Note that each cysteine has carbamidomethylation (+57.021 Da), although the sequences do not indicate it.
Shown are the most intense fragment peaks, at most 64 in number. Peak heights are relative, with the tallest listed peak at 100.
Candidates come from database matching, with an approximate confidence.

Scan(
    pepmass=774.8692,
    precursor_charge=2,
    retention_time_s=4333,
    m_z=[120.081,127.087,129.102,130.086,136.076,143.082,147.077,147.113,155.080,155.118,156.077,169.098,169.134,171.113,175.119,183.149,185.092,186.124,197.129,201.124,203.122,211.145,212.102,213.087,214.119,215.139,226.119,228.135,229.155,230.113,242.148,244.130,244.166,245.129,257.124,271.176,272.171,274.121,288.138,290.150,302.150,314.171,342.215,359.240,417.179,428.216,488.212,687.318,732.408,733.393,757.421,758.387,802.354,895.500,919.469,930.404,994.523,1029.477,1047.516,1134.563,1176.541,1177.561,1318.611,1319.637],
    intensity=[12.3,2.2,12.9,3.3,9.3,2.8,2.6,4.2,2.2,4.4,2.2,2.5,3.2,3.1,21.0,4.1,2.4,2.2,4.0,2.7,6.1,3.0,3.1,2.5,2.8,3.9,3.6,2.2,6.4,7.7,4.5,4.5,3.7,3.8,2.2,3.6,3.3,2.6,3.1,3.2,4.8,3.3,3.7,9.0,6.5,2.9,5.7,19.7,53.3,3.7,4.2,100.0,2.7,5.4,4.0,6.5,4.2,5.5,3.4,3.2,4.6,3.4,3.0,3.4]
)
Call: VMAAFVQDPNWDR
Match probability: 99%
Alternative assignments: none
Modified residues: none | Elemental formula: C69H101N19O20S | Monoisotopic mass: 1547.7191 Da | Share of listed intensity explained: 21% | Bonds covered: 9 of 12 | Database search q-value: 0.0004 | Protein match: Sorting nexin-3 (SNX3, A0ABP0B7V0) | Position in protein: 127-139 | Observed mass: 1547.724 Da | Residues whose order the peaks leave open: V1-M2, P9-W11
Fragment assignments: 120.081 is imm(F) | 175.119 is y1 | 203.122 is a2 | 274.121 is int. MAA | 290.150 is y2 | 302.150 is b3 | 687.318 is y5 | 802.354 is y6 | 930.404 is y7 | 1029.477 is y8 | 1176.541 is y9 | 1318.611 is y11

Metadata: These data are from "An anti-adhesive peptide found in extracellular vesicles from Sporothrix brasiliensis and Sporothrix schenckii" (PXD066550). Taxonomy: Sporothrix sp. The enzyme used for digestion was trypsin. Recorded with HCD fragmentation (instrument: Orbitrap Exploris 480).